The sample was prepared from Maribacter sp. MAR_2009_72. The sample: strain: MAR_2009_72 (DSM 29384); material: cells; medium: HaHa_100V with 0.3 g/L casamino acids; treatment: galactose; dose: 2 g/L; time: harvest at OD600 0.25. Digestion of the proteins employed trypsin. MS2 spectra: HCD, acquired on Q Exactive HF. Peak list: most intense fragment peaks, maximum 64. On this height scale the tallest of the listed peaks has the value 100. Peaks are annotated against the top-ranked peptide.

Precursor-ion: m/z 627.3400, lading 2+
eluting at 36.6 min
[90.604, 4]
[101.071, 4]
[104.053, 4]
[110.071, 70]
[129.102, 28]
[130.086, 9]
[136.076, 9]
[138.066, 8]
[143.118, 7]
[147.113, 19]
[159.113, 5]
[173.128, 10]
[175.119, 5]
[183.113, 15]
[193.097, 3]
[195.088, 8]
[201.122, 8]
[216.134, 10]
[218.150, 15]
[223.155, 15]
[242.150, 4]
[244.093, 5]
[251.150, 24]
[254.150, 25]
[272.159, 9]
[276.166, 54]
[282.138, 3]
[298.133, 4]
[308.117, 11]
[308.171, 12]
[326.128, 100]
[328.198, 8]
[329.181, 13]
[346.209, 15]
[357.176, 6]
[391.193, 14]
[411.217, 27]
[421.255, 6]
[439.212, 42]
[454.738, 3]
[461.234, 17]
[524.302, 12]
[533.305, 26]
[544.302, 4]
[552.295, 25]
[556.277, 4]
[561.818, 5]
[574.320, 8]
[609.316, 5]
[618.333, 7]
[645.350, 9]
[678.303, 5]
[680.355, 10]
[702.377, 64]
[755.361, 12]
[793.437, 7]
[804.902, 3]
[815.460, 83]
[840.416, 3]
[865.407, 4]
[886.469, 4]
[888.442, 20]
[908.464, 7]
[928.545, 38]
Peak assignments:
147.113,y1 +K
218.150,y2 +A
346.209,y3 +Q
461.234,y4 +D
574.320,y5 +I
645.350,y6 +A
702.377,y7 +G
815.460,y8 +L
928.545,y9 +L
533.305,y10²⁺ +H
561.818,y11²⁺ +G
326.128,b3 +MGH
439.212,b4 +L
552.295,b5 +L
609.316,b6 +G
680.355,b7 +A
793.437,b8 +I
908.464,b9 +D
454.738,b9²⁺
129.102,y1-H2O
130.086,y1-NH3
201.122,y2-NH3
328.198,y3-H2O
329.181,y3-NH3
524.302,y10-H2O²⁺
308.117,b3-H2O
298.133,a3
411.217,a4
618.333,precursor-H2O²⁺
195.088,GH internal
223.155,HL-CO internal
242.150,LGA internal
244.093,DQ internal
251.150,HL internal
308.171,GHL internal
357.176,IDQ internal
421.255,GHLL internal
101.071,Imm-Q
104.053,Imm-M
110.071,Imm-H
Likeliest peptide: MGHLLGAIDQAK (confidence 99%)
Molecular formula: C54H92N16O16S
Calculated mass: 1252.6598 Da
Precursor mass error: +4.5 ppm
Share of listed intensity explained: 76%
Backbone bonds with an ion: 11 of 11
Residues the ladder does not order: none